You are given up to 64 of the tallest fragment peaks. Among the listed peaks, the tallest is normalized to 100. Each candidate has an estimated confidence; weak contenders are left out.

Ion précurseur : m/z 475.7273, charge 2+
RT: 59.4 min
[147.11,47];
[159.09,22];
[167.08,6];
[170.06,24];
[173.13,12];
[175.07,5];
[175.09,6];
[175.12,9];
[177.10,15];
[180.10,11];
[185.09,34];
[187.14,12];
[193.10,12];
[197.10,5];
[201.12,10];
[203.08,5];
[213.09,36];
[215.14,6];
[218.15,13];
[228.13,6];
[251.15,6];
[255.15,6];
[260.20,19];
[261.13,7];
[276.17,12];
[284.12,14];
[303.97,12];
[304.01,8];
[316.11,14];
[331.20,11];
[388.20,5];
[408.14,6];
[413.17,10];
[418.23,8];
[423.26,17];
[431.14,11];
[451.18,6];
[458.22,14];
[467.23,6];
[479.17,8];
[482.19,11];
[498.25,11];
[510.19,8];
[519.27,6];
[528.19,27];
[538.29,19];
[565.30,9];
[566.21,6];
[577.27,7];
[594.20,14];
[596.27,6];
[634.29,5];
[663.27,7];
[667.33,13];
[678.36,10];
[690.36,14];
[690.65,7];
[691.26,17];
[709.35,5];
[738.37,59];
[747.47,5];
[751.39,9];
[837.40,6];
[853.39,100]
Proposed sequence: (pyro)-QTYEEGLK (85%) / other (15%)
Modified residues: cyclisation to pyroglutamate on the N-terminus | Elemental formula: C42H63N9O16 | Mass error: +0.8 ppm | Share of listed intensity explained: 26% | Backbone bonds with an ion: 3 of 7 | Precursor neutral mass: 949.440 Da
Labelled peaks:
m/z 738.37: y6
m/z 147.11: y1
m/z 213.09: b2
m/z 185.09: a2
m/z 260.20: y2
m/z 691.26: b6
m/z 316.11: int(EEG)

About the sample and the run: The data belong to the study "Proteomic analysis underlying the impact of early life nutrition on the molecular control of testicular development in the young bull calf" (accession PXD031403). Species: Bos taurus. Holstein bull calves were fed a high or moderate plane of nutrition for the first 12 weeks of life. Testes parenchyma proteomes were compared to see how early life nutrition affects testicular development. For digestion, trypsin was used. Tandem mass spectra were obtained on Q Exactive by means of HCD fragmentation.